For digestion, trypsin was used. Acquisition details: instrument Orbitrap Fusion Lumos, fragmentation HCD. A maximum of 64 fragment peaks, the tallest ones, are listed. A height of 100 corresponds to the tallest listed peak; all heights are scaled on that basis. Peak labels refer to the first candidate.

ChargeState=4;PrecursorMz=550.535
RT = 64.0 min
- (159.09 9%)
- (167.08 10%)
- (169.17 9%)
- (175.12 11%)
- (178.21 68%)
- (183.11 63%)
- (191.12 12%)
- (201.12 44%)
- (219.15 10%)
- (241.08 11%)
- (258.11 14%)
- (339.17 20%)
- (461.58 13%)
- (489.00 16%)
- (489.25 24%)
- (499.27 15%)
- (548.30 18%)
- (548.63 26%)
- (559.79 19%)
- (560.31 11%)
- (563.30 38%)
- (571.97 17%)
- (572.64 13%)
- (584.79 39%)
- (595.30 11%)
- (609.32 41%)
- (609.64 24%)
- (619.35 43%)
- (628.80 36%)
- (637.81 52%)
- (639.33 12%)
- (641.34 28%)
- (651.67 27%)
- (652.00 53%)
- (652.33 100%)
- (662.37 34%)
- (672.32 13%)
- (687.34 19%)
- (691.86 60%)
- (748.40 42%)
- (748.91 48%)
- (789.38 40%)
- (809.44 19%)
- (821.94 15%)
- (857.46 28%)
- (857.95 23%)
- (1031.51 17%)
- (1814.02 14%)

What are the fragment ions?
{"175.12": "y1", "201.12": "a2", "339.17": "b3-H2O", "461.58": "y10+++", "499.27": "y11+++", "548.30": "y12+++", "548.63": "y12+++ M+1", "571.97": "y13+++", "595.30": "y4", "641.34": "y9++", "652.33": "y5", "691.86": "y10++", "748.40": "y11++", "748.91": "y11++ M+1", "789.38": "y6", "821.94": "y12++", "857.46": "y13++", "1031.51": "y7"}

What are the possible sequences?
EVQEAFLTLHK(gg)HGC(cam)LFR (98%)

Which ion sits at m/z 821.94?
The m/z 821.94 peak is y12++, meaning the last 12 residues (FLTLHKHGCLFR), charge 2+.